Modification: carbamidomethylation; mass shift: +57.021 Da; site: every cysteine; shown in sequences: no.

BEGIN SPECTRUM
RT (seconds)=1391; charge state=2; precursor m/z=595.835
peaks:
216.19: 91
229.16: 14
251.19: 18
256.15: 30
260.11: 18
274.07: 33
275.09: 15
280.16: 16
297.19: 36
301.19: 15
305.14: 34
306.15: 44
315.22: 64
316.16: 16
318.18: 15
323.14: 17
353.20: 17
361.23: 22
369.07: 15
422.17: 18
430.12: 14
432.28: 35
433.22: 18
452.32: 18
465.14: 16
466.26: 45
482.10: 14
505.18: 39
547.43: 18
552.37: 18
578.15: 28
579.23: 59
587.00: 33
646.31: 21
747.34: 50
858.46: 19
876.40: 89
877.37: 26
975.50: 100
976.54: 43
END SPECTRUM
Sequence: SKVETVDATLK [99%]
Modified residues: none
Theoretical neutral mass: 1189.6554 Da
Share of listed intensity explained: 59%
Bond coverage: 9 of 10
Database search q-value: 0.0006
Precursor neutral mass: 1189.655 Da
Cleavage: one end was not made by the enzyme
Fragment ions: y2 +LK at 260.11 | y3 +T at 361.23 | y4 +A at 432.28 | y5++ +D at 274.07 | y6 +V at 646.31 | y7 +T at 747.34 | y8 +E at 876.40 | y9 +V at 975.50 | y10++ +K at 552.37 | b2 +SK at 216.19 | b3 +V at 315.22 | b9++ at 466.26 | y8-H2O at 858.46 | b3-H2O at 297.19 | precursor-H2O++ at 587.00 | y8 13C at 877.37 | y9 13C at 976.54

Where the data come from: Sample source (organism): Bacillus subtilis subsp. subtilis NCIB 3610 = ATCC 6051 = DSM 10. The sample: strain: NCIB 3610; material: pellicle biofilm cells; time: 28 h. The digest was prepared with trypsin. Precursor fragmentation: HCD. Fragment masses are of low resolution, good to about 0.5 m/z.